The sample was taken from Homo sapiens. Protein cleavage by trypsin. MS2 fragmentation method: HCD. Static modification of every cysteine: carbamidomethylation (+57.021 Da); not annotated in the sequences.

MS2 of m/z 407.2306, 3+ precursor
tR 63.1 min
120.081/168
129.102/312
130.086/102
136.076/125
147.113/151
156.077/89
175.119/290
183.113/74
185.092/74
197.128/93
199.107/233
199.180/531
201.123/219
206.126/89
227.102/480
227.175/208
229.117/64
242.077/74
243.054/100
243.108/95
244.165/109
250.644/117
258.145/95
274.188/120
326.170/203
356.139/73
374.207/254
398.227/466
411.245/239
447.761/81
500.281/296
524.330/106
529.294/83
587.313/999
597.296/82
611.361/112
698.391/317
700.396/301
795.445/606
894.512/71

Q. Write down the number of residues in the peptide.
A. Residues: 11.

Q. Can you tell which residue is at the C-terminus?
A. Residue: arginine (R).

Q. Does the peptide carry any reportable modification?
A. No, there is none to report.

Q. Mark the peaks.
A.
175.119,y_1
197.128,b_2
206.126,y_3^2+
274.188,y_2
326.170,b_3
374.207,y_10^3+
398.227,y_7^2+
411.245,y_3
447.761,y_8^2+
524.330,y_4
611.361,y_5
698.391,y_6
795.445,y_7
894.512,y_8

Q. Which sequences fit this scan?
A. VPEVPSSLHVR
Confidence: 0.99